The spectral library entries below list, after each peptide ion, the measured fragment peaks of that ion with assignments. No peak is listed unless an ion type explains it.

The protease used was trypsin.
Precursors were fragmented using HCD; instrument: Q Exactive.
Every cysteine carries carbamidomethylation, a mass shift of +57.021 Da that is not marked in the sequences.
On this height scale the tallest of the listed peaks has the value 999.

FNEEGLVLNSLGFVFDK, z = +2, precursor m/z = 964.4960
147.113	234 [y1]
205.097	96 [int(GF)]
226.082	136 [int(NE-H2O)]
234.123	129 [a2]
241.081	128 [int(EE-H2O)]
244.092	353 [int(NE)]
245.092	365 [b2-NH3]
247.144	87 [int(FV)]
259.092	132 [int(EE)]
262.118	999 [b2]
262.139	464 [y2]
270.181	120 [int(GLV)]
298.103	124 [int(EEG-H2O)]
300.155	140 [int(EGL)]
304.165	190 [int(GFV)]
315.165	107 [int(LNS)]
316.113	161 [int(EEG)]
373.133	198 [int(NEE)]
374.134	328 [b3-NH3]
391.160	457 [b3]
409.207	851 [y3]
430.155	155 [int(NEEG)]
503.176	114 [b4-NH3]
508.276	518 [y4]
520.203	90 [b4]
560.197	144 [b5-NH3]
655.344	239 [y5]
662.313	133 [a6]
673.282	143 [b6-NH3]
690.308	113 [b6]
712.365	722 [y6]
772.348	92 [b7-NH3]
825.448	257 [y7]
912.481	365 [y8]
1009.500	101 [y9-NH3]
1026.524	506 [y9]
1139.608	896 [y10]
1238.677	539 [y11]
1239.679	594 [y11 M+1]
1351.762	92 [y12]
1352.765	133 [y12 M+1]
1408.781	307 [y13]
1409.785	376 [y13 M+1]
1537.822	113 [y14]
1538.828	141 [y14 M+1]
Posterior probability: 0.99

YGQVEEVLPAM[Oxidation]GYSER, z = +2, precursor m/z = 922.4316
136.076	261 [Imm-Y]
175.119	116 [y1]
186.087	140 [int(GQ)]
200.139	68 [int(QV-CO)]
201.123	35 [int(VE-CO)]
221.092	132 [b2]
228.134	48 [int(QV)]
229.118	109 [int(VE)]
259.092	77 [int(EE)]
285.156	90 [int(GQV)]
321.156	75 [a3]
340.150	75 [int(VEE-H2O)]
349.151	747 [b3]
358.160	170 [int(VEE)]
391.193	65 [y3]
414.199	37 [int(GQVE)]
420.224	106 [a4]
448.219	124 [b4]
457.230	58 [int(VEEV)]
559.252	48 [b5-H2O]
560.232	33 [b5-NH3]
577.262	65 [b5]
611.278	97 [y5]
688.294	52 [b6-H2O]
689.281	39 [b6-NH3]
706.304	96 [b6]
758.312	30 [y6]
788.350	29 [b7-NH3]
805.372	82 [b7]
829.351	37 [y7]
862.405	917 [y8-CH4SO]
909.379	34 [y8-NH3]
918.456	37 [b8]
926.403	999 [y8]
975.489	370 [y9-CH4SO]
1039.488	401 [y9]
1074.558	185 [y10-CH4SO]
1138.556	181 [y10]
1203.601	189 [y11-CH4SO]
1267.599	172 [y11]
1332.644	280 [y12-CH4SO]
1378.631	30 [y12-H2O]
1396.643	245 [y12]
1431.712	102 [y13-CH4SO]
1495.710	86 [y13]
Posterior probability: 0.99

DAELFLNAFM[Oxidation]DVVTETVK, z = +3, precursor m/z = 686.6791
147.113	185 [y1]
158.092	85 [int(NA-CO)]
159.076	851 [a2]
173.128	95 [int(VT-CO)]
186.087	90 [int(NA)]
187.071	913 [b2]
201.087	102 [int(AE)]
201.123	197 [int(VT)]
215.139	428 [int(EL-CO)]
225.123	107 [int(EL-H2O)]
228.134	144 [int(LN)]
231.098	91 [int(TE)]
233.165	357 [int(LF-CO)]
243.134	226 [int(EL)]
246.181	103 [y2]
261.160	234 [int(LF)]
263.070	151 [int(M[Oxidation]D)]
288.119	127 [a3]
299.172	128 [int(LNA)]
316.114	999 [b3]
330.166	114 [int(VTE)]
333.155	165 [int(NAF)]
347.228	208 [y3]
362.138	105 [int(M[Oxidation]DV)]
375.202	93 [int(FLN)]
429.198	227 [b4]
446.239	106 [int(FLNA)]
476.272	129 [y4]
576.269	145 [b5]
577.319	502 [y5]
676.388	578 [y6]
775.456	180 [y7]
890.481	415 [y8]
973.524	132 [y9-CH4SO]
974.519	137 [y9-CH4SO M+1]
1037.520	167 [y9]
1120.589	91 [y10-CH4SO]
1184.586	103 [y10]
1255.618	97 [y11]
Posterior probability: 0.99

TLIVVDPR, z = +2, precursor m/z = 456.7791
70.066	26 [Imm-P]
72.081	30 [Imm-V]
74.060	20 [a1]
86.097	425 [Imm-L/I]
175.119	75 [y1]
185.164	86 [int(IV-CO)]
187.144	592 [a2]
199.180	95 [int(LI-CO)]
213.159	50 [int(IV)]
215.139	341 [b2]
227.175	45 [int(LI)]
254.160	15 [y2-H2O]
255.144	46 [y2-NH3]
272.171	999 [y2]
328.222	48 [b3]
486.265	38 [y4]
585.334	74 [y5]
698.417	83 [y6]
Posterior probability: 0.99